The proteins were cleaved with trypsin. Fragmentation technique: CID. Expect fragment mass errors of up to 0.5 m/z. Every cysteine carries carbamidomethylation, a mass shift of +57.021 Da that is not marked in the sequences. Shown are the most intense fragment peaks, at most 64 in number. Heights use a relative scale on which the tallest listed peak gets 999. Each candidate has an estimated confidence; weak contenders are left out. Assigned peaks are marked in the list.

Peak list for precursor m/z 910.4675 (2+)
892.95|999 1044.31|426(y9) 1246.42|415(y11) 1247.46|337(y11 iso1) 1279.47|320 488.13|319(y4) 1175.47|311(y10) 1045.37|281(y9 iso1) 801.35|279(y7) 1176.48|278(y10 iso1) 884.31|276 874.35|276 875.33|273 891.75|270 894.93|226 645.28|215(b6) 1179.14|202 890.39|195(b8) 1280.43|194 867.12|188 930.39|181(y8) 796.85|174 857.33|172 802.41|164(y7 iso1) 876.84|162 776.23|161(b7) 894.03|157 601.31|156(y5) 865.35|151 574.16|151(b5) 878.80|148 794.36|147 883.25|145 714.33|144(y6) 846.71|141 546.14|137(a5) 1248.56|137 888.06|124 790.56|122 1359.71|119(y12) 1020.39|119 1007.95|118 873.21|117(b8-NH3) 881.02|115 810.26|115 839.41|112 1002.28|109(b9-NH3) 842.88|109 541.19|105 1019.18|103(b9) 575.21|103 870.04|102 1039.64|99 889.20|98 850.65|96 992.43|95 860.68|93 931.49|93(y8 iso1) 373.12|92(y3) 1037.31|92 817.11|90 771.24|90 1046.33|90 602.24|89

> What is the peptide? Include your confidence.
- APEYLAMNESLLDVVR, confident, 99%

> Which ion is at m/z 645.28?
The signal at m/z 645.28 corresponds to b6, namely the first 6 residues (APEYLA), charge 1+.